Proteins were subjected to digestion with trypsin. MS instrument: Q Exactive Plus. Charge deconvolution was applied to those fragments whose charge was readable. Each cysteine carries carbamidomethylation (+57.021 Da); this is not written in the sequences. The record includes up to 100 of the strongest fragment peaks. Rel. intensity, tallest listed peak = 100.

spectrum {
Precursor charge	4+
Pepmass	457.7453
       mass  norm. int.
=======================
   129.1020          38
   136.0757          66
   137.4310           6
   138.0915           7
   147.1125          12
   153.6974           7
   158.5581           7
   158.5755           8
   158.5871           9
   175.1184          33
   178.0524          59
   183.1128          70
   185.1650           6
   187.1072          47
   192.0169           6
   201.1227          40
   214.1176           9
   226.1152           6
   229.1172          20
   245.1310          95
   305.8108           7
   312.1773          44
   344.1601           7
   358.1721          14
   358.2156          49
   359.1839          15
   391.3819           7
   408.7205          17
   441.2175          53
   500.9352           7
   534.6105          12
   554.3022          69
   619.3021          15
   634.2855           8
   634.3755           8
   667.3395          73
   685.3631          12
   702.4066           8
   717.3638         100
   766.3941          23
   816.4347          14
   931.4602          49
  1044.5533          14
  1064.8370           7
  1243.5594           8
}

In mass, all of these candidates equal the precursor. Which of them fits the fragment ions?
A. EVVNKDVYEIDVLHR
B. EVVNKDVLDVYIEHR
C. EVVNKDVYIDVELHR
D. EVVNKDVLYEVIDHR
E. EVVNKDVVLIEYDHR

B, peptide EVVNKDVLDVYIEHR. Tally of matched b and y ions: 6 for A, 12 for B, 7 for C, 7 for D and 6 for E.

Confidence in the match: high
Fragment annotation: 136.0757 = imm(Y) | 175.1184 = y1 | 201.1227 = a2 | 214.1176 = internal-VN | 229.1172 = b2 | 312.1773 = y2 | 358.1721 = internal-NKD | 359.1839 = y5^2+ | 408.7205 = y6^2+ | 441.2175 = y3 | 500.9352 = y12^3+ | 554.3022 = y4 | 667.3395 = b6-H2O | 717.3638 = y5 | 816.4347 = y6 | 931.4602 = y7 | 1044.5533 = y8